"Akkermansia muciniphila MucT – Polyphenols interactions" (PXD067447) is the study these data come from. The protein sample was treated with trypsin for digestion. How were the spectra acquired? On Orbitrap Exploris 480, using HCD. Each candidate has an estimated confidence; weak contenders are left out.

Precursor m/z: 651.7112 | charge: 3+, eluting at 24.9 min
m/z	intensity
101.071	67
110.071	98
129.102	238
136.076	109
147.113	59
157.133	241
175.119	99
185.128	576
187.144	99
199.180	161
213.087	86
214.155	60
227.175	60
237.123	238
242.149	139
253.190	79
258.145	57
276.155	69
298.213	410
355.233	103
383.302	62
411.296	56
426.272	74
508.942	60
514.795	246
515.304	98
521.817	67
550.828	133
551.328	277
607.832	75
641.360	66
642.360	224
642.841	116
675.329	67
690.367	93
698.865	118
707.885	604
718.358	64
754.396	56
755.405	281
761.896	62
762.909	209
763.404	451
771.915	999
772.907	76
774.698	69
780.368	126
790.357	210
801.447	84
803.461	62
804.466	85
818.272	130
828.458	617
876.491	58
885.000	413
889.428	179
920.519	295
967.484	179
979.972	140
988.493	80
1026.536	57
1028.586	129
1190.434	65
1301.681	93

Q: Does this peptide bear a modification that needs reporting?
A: No modification to report.

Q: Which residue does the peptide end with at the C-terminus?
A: That is lysine (K).

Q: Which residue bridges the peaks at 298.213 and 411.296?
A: Gap of 113.083 observed, consistent with residue mass 113.084 for leucine or isoleucine (L/I).

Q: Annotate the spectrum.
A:
  101.071 imm(Q)
  129.102 y1-H2O+
  147.113 y1+
  157.133 a2+
  185.128 b2+
  199.180 int(LI-CO)
  214.155 int(IQ-CO)
  227.175 int(LI)
  242.149 int(IQ)
  258.145 y2-H2O+
  276.155 y2+
  298.213 b3+
  355.233 int(LIQ)
  383.302 a4+
  411.296 b4+
  426.272 int(ALIQ)
  514.795 y9++
  607.832 y11++
  707.885 y13++
  762.909 y14-H2O++
  763.404 y14-NH3++
  771.915 y14++
  801.447 y7+
  828.458 y15++
  876.491 y16-NH3++
  885.000 y16++
  920.519 y17++
  1028.586 y9+
  1301.681 y12+

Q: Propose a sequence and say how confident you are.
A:
1) IALIQLSADARPSVNKEK (99%)
Likely interfering peptide: RILEENPDVVDEEELR/3 at m/z 652.33, with y1+ 175.119, b5+ 641.360, y5+ 675.329, b6+ 755.405, y6+ 790.357, y7+ 889.428, b8+ 967.484, y8+ 988.493